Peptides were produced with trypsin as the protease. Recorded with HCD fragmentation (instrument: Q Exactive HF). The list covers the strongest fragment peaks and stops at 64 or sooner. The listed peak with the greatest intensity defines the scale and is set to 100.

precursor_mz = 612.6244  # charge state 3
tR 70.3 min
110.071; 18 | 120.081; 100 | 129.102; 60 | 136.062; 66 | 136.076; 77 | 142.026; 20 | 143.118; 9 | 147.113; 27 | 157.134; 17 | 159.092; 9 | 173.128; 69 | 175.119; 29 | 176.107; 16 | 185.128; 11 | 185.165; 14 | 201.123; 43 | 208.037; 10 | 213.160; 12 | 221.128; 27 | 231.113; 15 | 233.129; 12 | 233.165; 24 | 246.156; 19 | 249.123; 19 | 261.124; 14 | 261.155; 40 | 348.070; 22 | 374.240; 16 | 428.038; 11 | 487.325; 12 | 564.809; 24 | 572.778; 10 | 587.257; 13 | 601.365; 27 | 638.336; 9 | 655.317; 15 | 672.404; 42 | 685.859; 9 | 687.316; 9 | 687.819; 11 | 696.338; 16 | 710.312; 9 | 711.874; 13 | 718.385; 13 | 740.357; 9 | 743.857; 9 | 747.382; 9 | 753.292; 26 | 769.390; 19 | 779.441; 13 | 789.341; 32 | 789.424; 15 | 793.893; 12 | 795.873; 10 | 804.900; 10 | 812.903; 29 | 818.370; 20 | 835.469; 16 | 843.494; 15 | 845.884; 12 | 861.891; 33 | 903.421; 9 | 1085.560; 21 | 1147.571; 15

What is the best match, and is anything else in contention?
- LSDFKS[Phospho]NEYANLIGGK (confident, 99%)

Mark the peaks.
imm(F) at 120.081 | imm(Y) at 136.076 | a2 at 173.128 | y1-H2O at 129.102 | b2 at 201.123 | y7 at 672.404 | y3 at 261.155 | y15++ at 861.891 | y15-H3PO4++ at 812.903 | y1 at 147.113 | y6 at 601.365 | y14++ at 818.370 | y14-H3PO4++ at 769.390 | y4 at 374.240 | y8 at 835.469 | y11-H3PO4 at 1147.571 | y13-H3PO4++ at 711.874 | y5 at 487.325 | b8-H3PO4 at 903.421 | y12-H3PO4++ at 638.336

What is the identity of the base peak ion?
It is imm(F) at m/z 120.081: the immonium ion of phenylalanine.

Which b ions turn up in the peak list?
b2.